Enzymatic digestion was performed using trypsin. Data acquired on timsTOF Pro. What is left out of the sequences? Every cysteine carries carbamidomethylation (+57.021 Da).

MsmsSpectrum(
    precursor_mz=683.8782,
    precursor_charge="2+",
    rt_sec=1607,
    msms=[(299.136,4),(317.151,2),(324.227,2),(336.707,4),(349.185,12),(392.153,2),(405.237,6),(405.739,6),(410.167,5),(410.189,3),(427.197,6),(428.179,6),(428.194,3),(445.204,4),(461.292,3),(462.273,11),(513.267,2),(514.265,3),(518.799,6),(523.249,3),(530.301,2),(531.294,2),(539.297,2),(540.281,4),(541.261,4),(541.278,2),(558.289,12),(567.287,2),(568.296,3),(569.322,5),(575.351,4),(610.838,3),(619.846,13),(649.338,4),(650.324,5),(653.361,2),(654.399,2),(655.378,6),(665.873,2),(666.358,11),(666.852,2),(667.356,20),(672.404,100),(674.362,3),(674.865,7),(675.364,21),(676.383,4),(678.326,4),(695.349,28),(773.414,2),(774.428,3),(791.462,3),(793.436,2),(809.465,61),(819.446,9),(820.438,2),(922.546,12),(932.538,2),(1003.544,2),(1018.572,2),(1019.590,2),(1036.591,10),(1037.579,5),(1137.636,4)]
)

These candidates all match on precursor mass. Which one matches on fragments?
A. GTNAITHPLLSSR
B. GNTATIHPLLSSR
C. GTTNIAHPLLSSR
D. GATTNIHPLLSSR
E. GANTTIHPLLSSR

Option: D; peptide: GATTNIHPLLSSR. Count the b and y ions that match: 10 for A, 12 for B, 10 for C, 17 for D and 13 for E.

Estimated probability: 99%
Fragment assignments: 349.185: y3, 462.273: y4, 575.351: y5, 672.404: y6, 336.707: y6^2, 809.465: y7, 405.237: y7^2, 922.546: y8, 1036.591: y9, 518.799: y9^2, 1137.636: y10, 569.322: y10^2, 619.846: y11^2, 445.204: b5, 558.289: b6, 695.349: b7, 1018.572: b10, 654.399: y6-18, 655.378: y6-17, 791.462: y7-18, 610.838: y11-18^2, 427.197: b5-18, 428.179: b5-17, 540.281: b6-18, 541.261: b6-17, 678.326: b7-17, 667.356: a7, 674.865: precursor-18^2, 675.364: precursor-17^2, 324.227: int(PLL), 405.739: y7^2+i